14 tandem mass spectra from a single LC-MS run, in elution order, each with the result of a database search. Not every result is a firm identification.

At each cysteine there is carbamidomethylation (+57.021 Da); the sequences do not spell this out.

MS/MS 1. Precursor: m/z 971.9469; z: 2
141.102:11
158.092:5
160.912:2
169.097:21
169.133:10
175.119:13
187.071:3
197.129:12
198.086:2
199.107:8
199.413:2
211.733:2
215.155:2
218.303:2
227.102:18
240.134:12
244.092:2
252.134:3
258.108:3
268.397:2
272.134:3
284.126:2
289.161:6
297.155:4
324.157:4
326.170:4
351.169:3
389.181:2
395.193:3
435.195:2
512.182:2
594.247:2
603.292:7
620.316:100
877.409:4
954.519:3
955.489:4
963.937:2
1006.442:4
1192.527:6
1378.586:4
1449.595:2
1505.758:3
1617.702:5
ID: VPEPAAGEGEEAADPAYGGR (very high, 99%)
Labelled peaks: 175.119 = y1, 289.161 = y3, 620.316 = y6, 877.409 = y9, 1006.442 = y10, 1192.527 = y12, 1378.586 = y14, 1449.595 = y15, 1617.702 = y17, 197.129 = b2, 326.170 = b3, 158.092 = y1-NH3, 272.134 = y3-NH3, 435.195 = y4-NH3, 603.292 = y6-NH3, 169.133 = a2, 141.102 = int(PA-CO), 169.097 = int(PA), 187.071 = int(GE), 199.107 = int(PE-CO), 227.102 = int(PE), 240.134 = int(PAA), 244.092 = int(GEG), 258.108 = int(AGE), 284.126 = int(ADP), 297.155 = int(PAAG), 324.157 = int(PEP), 389.181 = int(PAYG), 395.193 = int(PEPA)

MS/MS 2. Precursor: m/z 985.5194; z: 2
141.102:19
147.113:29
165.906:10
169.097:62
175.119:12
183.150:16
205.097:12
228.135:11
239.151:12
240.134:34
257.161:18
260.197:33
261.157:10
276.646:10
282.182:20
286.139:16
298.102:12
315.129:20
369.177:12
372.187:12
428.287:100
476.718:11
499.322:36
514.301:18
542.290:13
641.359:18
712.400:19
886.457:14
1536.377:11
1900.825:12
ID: KQGEVVAVTGDGTNDAPALK (high, 90%)
Labelled peaks: 147.113 = y1, 260.197 = y2, 428.287 = y4, 499.322 = y5, 886.457 = y9, 257.161 = b2, 542.290 = b5, 641.359 = b6, 712.400 = b7, 239.151 = b2-H2O, 240.134 = b2-NH3, 514.301 = a5, 141.102 = int(AP-CO), 169.097 = int(AP), 282.182 = int(PAL), 286.139 = int(GEV), 315.129 = int(QGE)

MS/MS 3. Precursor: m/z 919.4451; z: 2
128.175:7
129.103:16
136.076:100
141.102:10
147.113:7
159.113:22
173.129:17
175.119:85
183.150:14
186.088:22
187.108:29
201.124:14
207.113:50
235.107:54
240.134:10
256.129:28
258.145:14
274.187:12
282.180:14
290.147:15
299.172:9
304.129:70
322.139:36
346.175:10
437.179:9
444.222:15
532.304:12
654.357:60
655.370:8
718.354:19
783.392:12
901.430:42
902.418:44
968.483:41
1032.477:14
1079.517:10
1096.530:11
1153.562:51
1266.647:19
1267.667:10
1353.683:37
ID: YASVSLGQGQEPIAM[Oxidation]DR (high, 90%)
Labelled peaks: 175.119 = y1, 290.147 = y2, 437.179 = y3, 718.354 = y6, 1032.477 = y9, 235.107 = b2, 322.139 = b3, 444.222 = y4-CH4SO, 654.357 = y6-CH4SO, 968.483 = y9-CH4SO, 1096.530 = y10-CH4SO, 1153.562 = y11-CH4SO, 1266.647 = y12-CH4SO, 1353.683 = y13-CH4SO, 304.129 = b3-H2O, 207.113 = a2, 159.113 = int(SV-CO), 173.129 = int(SL-CO), 186.088 = int(GQ), 187.108 = int(SV), 201.124 = int(SL), 240.134 = int(ASV-H2O), 258.145 = int(ASV), 282.180 = int(PIA), 299.172 = int(LGQ), 136.076 = Imm-Y

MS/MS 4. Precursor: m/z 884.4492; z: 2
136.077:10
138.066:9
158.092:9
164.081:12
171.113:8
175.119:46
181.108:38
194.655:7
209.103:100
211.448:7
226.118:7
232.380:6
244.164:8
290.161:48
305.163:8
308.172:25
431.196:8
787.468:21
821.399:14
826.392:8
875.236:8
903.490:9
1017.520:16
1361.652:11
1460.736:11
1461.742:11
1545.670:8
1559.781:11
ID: HAVVGTADDDTLLVGER (high, 90%)
Labelled peaks: 175.119 = y1, 787.468 = y7, 1017.520 = y9, 1361.652 = y13, 1460.736 = y14, 1559.781 = y15, 209.103 = b2, 308.172 = b3, 158.092 = y1-NH3, 290.161 = b3-H2O, 181.108 = a2, 171.113 = int(AV), 1461.742 = y14 isotope

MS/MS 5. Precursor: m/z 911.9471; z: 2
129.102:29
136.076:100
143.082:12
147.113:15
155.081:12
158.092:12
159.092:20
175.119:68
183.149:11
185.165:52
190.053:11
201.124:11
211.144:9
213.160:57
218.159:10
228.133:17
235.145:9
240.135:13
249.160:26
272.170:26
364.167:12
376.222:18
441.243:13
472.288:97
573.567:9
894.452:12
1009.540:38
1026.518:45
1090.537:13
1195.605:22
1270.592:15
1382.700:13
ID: IVYLDEPTTGM[Oxidation]DPISR (high, 90%)
Labelled peaks: 175.119 = y1, 472.288 = y4, 213.160 = b2, 376.222 = b3, 158.092 = y1-NH3, 1026.518 = y10-CH4SO, 1270.592 = y12-CH4SO, 185.165 = a2, 183.149 = int(PI-CO), 201.124 = int(IS), 211.144 = int(PI), 136.076 = Imm-Y

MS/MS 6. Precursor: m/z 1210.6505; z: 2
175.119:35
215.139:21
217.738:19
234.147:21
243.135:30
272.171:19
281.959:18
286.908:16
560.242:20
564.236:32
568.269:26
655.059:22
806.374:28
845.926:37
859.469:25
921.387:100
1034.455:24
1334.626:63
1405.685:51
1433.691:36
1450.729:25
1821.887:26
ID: YREDIEDLTGAAVKEEIIEVK (high, 90%)
Labelled peaks: 859.469 = y7, 564.236 = b4, 806.374 = b6, 921.387 = b7, 1334.626 = b12, 1433.691 = b13, 845.926 = b15^2+, 215.139 = int(LT), 243.135 = int(IE)

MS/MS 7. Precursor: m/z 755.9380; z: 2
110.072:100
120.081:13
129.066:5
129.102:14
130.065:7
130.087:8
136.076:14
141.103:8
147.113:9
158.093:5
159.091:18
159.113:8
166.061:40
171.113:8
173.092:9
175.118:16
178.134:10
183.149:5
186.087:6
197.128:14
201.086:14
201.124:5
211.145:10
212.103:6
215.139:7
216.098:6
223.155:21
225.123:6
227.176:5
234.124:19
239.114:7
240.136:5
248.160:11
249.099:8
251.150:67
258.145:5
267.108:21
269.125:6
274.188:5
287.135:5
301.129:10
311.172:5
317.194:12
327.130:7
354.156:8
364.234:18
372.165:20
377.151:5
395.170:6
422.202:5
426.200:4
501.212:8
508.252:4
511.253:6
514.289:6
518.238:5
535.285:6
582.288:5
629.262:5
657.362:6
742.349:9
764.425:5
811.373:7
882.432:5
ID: IHILESAIVTWTK (very high, 99%)
Labelled peaks: 147.113 = y1, 248.160 = y2, 535.285 = y4, 251.150 = b2, 364.234 = b3, 764.425 = b7, 129.102 = y1-H2O, 130.087 = y1-NH3, 223.155 = a2, 110.072 = Imm-H, 159.091 = Imm-W

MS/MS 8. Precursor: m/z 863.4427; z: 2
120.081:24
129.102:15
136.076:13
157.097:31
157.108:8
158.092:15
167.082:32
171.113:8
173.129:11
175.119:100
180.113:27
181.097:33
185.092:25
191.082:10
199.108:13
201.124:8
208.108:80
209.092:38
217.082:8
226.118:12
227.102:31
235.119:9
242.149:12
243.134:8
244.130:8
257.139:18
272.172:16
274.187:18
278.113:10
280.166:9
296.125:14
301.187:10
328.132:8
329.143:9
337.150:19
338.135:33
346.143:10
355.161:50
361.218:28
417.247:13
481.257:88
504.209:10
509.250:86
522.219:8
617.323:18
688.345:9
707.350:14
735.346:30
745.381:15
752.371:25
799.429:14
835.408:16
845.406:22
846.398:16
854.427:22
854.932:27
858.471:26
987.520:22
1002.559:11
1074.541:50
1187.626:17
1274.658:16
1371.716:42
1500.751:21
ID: QPEPSLSELQAEIER (very high, 99%)
Labelled peaks: 175.119 = y1, 417.247 = y3, 617.323 = y5, 745.381 = y6, 858.471 = y7, 987.520 = y8, 1074.541 = y9, 1187.626 = y10, 1274.658 = y11, 1371.716 = y12, 1500.751 = y13, 226.118 = b2, 355.161 = b3, 157.108 = y1-H2O, 158.092 = y1-NH3, 208.108 = b2-H2O, 209.092 = b2-NH3, 337.150 = b3-H2O, 338.135 = b3-NH3, 522.219 = b5-NH3, 854.427 = prec-H2O^2+, 854.932 = prec-NH3^2+, 157.097 = int(PS-CO), 167.082 = int(PS-H2O), 173.129 = int(SL-CO), 185.092 = int(PS), 199.108 = int(PE-CO), 201.124 = int(SL), 217.082 = int(SE), 227.102 = int(PE), 242.149 = int(LQ), 243.134 = int(EL), 329.143 = int(QAE)

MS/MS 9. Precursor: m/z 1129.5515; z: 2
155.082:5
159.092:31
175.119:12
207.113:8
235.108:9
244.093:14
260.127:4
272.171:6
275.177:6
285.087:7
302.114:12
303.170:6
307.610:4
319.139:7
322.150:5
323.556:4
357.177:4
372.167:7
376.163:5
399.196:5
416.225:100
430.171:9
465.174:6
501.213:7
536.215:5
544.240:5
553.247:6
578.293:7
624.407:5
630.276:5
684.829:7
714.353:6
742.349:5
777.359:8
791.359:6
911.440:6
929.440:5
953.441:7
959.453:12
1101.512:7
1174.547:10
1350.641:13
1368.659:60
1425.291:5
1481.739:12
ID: AYWDQIIPPGSAPAPYDGPSR (high, 90%)
Labelled peaks: 175.119 = y1, 416.225 = y4, 791.359 = y7, 959.453 = y9, 1174.547 = y12, 1368.659 = y14, 684.829 = y14^2+, 1481.739 = y15, 235.108 = b2, 536.215 = b4, 777.359 = b6, 399.196 = y4-NH3, 1350.641 = y14-H2O, 207.113 = a2, 155.082 = int(PG), 244.093 = int(DQ), 302.114 = int(WD), 357.177 = int(DQI), 430.171 = int(WDQ), 465.174 = int(YWD), 544.240 = int(PAPYD), 159.092 = Imm-W

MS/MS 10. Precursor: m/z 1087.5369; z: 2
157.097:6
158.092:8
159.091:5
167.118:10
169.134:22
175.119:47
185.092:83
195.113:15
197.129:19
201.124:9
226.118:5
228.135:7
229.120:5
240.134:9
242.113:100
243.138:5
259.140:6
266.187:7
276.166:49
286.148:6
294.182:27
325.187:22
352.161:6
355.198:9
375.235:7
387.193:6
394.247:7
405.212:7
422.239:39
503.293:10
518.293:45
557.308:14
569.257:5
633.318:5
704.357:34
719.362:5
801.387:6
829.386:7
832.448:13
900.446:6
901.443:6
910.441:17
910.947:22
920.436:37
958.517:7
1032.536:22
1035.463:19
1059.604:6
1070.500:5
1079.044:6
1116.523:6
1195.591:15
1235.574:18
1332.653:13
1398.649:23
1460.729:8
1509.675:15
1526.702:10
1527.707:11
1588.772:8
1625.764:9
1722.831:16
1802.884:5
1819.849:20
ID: [Acetyl]-AAGLPPVQYSIDTDADLETR (very high, 99%)
Labelled peaks: 175.119 = y1, 276.166 = y2, 405.212 = y3, 518.293 = y4, 633.318 = y5, 704.357 = y6, 920.436 = y8, 1035.463 = y9, 1235.574 = y11, 1398.649 = y12, 1526.702 = y13, 1625.764 = y14, 1722.831 = y15, 910.441 = y16^2+, 185.092 = b2, 242.113 = b3, 355.198 = b4, 158.092 = y1-NH3, 259.140 = y2-NH3, 1509.675 = y13-NH3, 901.443 = y16-H2O^2+, 157.097 = a2, 167.118 = int(PP-CO), 169.134 = int(PV-CO), 195.113 = int(PP), 197.129 = int(PV), 201.124 = int(SI), 228.135 = int(VQ), 229.120 = int(ID), 294.182 = int(PPV), 325.187 = int(PVQ), 422.239 = int(PPVQ), 910.947 = y16^2+ isotope, 1527.707 = y13 isotope

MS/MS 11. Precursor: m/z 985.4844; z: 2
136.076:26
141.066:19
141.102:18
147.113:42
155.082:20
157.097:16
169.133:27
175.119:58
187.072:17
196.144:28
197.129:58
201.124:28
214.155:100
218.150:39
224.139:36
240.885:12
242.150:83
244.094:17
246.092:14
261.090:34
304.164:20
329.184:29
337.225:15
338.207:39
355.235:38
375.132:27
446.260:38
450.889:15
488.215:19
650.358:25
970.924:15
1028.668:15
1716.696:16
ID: QLIMENM[Oxidation]LMAEGFVEAK (low, 45%); or QLIMENMLM[Oxidation]AEGFVEAK (low, 40%)
Same sequence; the site is what is uncertain.
Labelled peaks (best match): 147.113 = y1, 218.150 = y2, 446.260 = y4, 242.150 = b2, 355.235 = b3, 201.124 = y2-NH3, 329.184 = y3-H2O, 224.139 = b2-H2O, 337.225 = b3-H2O, 338.207 = b3-NH3, 214.155 = a2, 187.072 = int(EG), 244.094 = int(EN), 261.090 = int(ME), 304.164 = int(GFV), 375.132 = int(MEN), 488.215 = int(IMEN)

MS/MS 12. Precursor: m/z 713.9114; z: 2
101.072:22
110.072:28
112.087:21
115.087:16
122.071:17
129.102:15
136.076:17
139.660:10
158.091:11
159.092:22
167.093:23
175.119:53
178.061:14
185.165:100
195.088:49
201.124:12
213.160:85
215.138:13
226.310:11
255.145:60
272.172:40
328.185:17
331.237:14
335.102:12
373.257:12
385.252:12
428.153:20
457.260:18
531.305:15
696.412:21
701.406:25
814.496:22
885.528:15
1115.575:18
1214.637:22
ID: VLVDDALVAGWIR (very high, 99%)
Labelled peaks: 175.119 = y1, 531.305 = y4, 701.406 = y6, 814.496 = y7, 885.528 = y8, 1115.575 = y10, 1214.637 = y11, 213.160 = b2, 158.091 = y1-NH3, 457.260 = y3-NH3, 185.165 = a2, 328.185 = int(LVD), 112.087 = Imm-R-NH3, 159.092 = Imm-W

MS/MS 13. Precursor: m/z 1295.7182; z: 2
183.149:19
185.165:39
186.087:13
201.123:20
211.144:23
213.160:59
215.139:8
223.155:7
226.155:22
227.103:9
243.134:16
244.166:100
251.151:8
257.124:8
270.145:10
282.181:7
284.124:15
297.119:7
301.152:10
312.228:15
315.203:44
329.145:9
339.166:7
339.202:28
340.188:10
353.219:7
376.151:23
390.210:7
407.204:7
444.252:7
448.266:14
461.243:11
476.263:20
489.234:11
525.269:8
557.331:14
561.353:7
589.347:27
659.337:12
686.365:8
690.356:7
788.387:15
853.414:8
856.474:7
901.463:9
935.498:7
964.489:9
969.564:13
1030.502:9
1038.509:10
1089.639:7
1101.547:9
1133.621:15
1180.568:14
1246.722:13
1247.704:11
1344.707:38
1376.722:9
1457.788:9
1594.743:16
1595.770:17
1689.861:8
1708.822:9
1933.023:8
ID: LVVTSSAPLQHLPYDLGLELEAPK (very high, 99%)
Labelled peaks: 244.166 = y2, 315.203 = y3, 444.252 = y4, 557.331 = y5, 686.365 = y6, 856.474 = y8, 969.564 = y9, 1344.707 = y12, 1457.788 = y13, 1933.023 = y17, 213.160 = b2, 312.228 = b3, 1133.621 = b11, 1246.722 = b12, 226.155 = y2-H2O, 185.165 = a2, 282.181 = int(APL), 339.202 = int(PLQ), 376.151 = int(PYD), 476.263 = int(PLQH), 489.234 = int(LPYD), 589.347 = int(PLQHL), 659.337 = int(PYDLGL)

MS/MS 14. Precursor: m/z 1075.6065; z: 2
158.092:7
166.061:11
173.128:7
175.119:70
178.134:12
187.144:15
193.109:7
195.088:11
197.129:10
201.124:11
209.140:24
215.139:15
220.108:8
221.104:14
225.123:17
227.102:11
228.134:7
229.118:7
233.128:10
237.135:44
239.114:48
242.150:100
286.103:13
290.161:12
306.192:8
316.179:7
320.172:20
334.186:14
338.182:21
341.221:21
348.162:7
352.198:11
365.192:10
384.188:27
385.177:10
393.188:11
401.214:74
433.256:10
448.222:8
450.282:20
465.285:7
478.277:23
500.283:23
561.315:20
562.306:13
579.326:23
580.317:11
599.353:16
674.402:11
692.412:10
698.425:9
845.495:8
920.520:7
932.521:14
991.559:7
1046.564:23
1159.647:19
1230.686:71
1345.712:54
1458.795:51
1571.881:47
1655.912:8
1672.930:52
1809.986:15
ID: IQVHTLLDALNSFVVVPER (very high, 99%)
Labelled peaks: 175.119 = y1, 401.214 = y3, 500.283 = y4, 599.353 = y5, 698.425 = y6, 845.495 = y7, 932.521 = y8, 1046.564 = y9, 1159.647 = y10, 1230.686 = y11, 1345.712 = y12, 1458.795 = y13, 1571.881 = y14, 1672.930 = y15, 1809.986 = y16, 242.150 = b2, 341.221 = b3, 478.277 = b4, 579.326 = b5, 692.412 = b6, 920.520 = b8, 991.559 = b9, 158.092 = y1-NH3, 384.188 = y3-NH3, 1655.912 = y15-NH3, 225.123 = b2-NH3, 561.315 = b5-H2O, 674.402 = b6-H2O, 450.282 = a4, 187.144 = int(TL-CO), 197.129 = int(VP), 201.124 = int(LD-CO), 209.140 = int(VH-CO), 215.139 = int(TL), 221.104 = int(HT-H2O), 227.102 = int(PE), 228.134 = int(QV), 229.118 = int(LD), 237.135 = int(VH), 239.114 = int(HT), 320.172 = int(VHT-H2O), 334.186 = int(HTL-H2O), 338.182 = int(VHT), 352.198 = int(HTL), 365.192 = int(QVH), 448.222 = int(NSFV), 465.285 = int(HTLL)

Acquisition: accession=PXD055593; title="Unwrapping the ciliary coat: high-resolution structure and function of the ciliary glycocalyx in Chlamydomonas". The sample was prepared from Chlamydomonas reinhardtii. The enzyme used for digestion was trypsin. MS2 spectra: HCD, acquired on Q Exactive HF.